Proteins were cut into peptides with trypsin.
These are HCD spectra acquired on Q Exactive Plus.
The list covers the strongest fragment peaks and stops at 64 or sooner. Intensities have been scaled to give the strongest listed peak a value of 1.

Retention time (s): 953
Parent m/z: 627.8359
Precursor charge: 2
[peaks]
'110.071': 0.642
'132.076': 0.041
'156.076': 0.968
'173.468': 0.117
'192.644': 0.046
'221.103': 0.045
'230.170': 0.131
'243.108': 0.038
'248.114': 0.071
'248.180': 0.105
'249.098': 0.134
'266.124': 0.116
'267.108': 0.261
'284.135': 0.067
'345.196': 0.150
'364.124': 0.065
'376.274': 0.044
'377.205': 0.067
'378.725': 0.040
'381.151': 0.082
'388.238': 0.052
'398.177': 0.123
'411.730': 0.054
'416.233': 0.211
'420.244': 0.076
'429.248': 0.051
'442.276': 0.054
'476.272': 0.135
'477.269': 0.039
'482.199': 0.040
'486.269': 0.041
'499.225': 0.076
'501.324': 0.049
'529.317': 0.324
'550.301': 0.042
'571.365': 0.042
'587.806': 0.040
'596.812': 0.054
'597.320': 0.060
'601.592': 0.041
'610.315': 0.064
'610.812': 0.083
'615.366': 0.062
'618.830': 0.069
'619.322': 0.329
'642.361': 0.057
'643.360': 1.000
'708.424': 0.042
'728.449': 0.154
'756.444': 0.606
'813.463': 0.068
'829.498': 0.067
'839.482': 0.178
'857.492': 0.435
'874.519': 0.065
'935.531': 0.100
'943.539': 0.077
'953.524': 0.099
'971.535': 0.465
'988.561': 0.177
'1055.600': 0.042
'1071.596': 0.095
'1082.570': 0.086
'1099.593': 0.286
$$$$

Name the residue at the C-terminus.
H (histidine).

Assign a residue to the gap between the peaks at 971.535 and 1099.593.
Gap: 128.058 | Match: glutamine (Q) | Residue mass: 128.059

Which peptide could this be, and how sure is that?
[TMT6plex]-DALNLTNQH
Est. probability: 0.99
Runners-up: none

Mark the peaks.
y1 +H: 156.08
y2 +Q: 284.14
y3 +N: 398.18
y4 +T: 499.23
b1 +[TMT6plex]-D: 345.20
b2 +A: 416.23
b3 +L: 529.32
b4 +N: 643.36
b5 +L: 756.44
b6 +T: 857.49
b7 +N: 971.54
b8 +Q: 1099.59
y2-H2O: 266.12
y2-NH3: 267.11
y3-NH3: 381.15
y4-NH3: 482.20
b6-H2O: 839.48
b7-H2O: 953.52
b8-NH3: 1082.57
a2: 388.24
a3: 501.32
a4: 615.37
a5: 728.45
a6: 829.50
a7: 943.54
a8: 1071.60
precursor-H2O^2+: 618.83
precursor-NH3^2+: 619.32
int(NQ): 243.11
imm. H: 110.07
intact tag: 230.17